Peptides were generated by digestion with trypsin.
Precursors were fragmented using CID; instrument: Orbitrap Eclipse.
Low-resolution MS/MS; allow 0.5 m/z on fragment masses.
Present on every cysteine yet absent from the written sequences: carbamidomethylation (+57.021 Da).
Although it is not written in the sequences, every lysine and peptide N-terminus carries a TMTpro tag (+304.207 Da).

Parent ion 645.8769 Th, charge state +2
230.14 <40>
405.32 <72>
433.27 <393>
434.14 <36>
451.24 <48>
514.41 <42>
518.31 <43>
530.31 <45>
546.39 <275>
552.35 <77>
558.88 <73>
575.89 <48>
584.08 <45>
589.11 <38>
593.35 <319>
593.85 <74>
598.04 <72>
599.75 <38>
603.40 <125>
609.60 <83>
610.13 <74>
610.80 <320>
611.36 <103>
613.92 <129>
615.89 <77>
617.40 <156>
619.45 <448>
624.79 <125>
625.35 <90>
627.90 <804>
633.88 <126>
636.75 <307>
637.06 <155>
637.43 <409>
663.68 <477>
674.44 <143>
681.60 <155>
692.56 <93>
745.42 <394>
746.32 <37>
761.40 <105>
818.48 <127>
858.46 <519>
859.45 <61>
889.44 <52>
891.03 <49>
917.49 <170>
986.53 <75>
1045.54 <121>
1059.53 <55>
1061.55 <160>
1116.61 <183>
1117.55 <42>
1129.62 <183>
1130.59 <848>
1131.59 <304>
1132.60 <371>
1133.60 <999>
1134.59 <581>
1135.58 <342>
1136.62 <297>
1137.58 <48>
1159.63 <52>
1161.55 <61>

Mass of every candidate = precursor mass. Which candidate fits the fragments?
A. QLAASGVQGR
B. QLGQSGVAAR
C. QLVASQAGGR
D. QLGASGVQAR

Choice D (QLGASGVQAR). Tally of matched b and y ions: 9 for A, 8 for B, 6 for C and 13 for D.

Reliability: secure, 99%
Fragment ions:
m/z 858.46: y9
m/z 745.42: y8
m/z 433.27: b1
m/z 636.75: parent-H2O++
m/z 546.39: b2
m/z 1116.61: b9
m/z 917.49: b7
m/z 617.40: y6
m/z 674.44: b4
m/z 818.48: b6
m/z 603.40: b3
m/z 1045.54: b8
m/z 761.40: b5
m/z 405.32: a1
m/z 859.45: y9 iso1
m/z 530.31: y5
m/z 518.31: a2
m/z 1117.55: b9 iso1
m/z 746.32: y8 iso1
m/z 434.14: b1 iso1